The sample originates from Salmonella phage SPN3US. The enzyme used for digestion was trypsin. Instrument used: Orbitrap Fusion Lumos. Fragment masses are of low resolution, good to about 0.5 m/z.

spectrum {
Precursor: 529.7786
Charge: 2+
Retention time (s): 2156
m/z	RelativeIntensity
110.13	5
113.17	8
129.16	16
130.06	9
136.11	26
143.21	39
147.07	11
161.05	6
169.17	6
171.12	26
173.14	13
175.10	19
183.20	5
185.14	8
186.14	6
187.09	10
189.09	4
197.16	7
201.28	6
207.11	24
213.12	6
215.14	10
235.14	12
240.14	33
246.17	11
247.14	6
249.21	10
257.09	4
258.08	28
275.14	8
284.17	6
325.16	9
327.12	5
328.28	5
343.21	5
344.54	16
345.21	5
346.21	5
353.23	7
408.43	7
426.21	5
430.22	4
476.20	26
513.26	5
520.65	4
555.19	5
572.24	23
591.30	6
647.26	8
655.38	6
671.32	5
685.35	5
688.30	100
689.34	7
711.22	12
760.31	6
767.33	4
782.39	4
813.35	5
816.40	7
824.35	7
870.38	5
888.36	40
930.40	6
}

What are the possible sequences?
AVSIPDATER, near certain

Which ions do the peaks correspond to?
175.10 is y(1) | 476.20 is y(4) | 591.30 is y(5) | 688.30 is y(6) | 344.54 is y(6)++ | 888.36 is y(8) | 171.12 is b(2) | 258.08 is b(3) | 671.32 is y(6)-NH3 | 870.38 is y(8)-H2O | 240.14 is b(3)-H2O | 353.23 is b(4)-H2O | 143.21 is a(2) | 343.21 is a(4) | 689.34 is y(6) iso1

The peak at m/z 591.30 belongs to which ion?
The m/z 591.30 peak is y(5), meaning the last 5 residues (DATER), charge 1+.

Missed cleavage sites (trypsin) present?
No.